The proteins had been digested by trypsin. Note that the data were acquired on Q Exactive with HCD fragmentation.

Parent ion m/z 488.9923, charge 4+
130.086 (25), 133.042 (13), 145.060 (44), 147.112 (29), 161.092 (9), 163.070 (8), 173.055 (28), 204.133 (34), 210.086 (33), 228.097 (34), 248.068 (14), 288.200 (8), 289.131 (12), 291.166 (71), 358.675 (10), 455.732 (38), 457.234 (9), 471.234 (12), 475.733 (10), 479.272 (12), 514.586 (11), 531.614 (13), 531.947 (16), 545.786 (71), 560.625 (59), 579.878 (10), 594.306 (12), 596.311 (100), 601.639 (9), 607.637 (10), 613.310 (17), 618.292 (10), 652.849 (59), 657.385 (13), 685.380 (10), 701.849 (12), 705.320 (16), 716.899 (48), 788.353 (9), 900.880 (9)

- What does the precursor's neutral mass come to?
  1951.940 Da, from (m/z − 1.00728) × 4.

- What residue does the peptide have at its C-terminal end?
  K, lysine.

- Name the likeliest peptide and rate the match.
  DGTSC[+57.0215]KLTDLRGVC[+57.0215]VSGK
Confidence: 99%

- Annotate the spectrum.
  y1-NH3 at 130.09, C(cam) immonium at 133.04, a2 at 145.06, y1 at 147.11, b2 at 173.06, y2 at 204.13, internal SC[+57.0215] at 248.07, internal C[+57.0215]K at 289.13, y3 at 291.17, y9-H2O 2+ at 479.27, y14 3+ at 531.61, y14 3+ isotope at 531.95, y10 2+ at 545.79, y15 3+ at 560.63, y16 3+ at 594.31, y11 2+ at 596.31, y17 3+ at 613.31, y12 2+ at 652.85, y13 2+ at 716.90

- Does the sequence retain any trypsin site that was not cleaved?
  Yes, 2; the enzyme did not cut after K6 and R11.

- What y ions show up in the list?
  y1, y2, y3, y10, y11, y12, y13, y14, y15, y16 and y17.

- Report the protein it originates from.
  ADAMTS-like protein 2 (Adamtsl2, Q7TSK7), residues 167 to 184.